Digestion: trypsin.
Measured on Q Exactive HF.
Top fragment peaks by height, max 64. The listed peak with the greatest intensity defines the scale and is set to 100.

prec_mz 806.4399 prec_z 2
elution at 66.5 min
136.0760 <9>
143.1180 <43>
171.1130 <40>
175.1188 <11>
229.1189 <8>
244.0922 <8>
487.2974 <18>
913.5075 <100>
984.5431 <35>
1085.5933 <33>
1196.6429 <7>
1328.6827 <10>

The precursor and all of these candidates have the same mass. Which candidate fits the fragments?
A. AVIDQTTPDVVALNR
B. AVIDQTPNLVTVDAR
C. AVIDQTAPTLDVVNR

It is C, AVIDQTAPTLDVVNR.

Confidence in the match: 99%
Fragment ions:
y1: 175.12
y4: 487.30
y8: 913.51
y9: 984.54
y10: 1085.59
y12: 1328.68
b2: 171.11
a2: 143.12
int(ID): 229.12
int(DQ): 244.09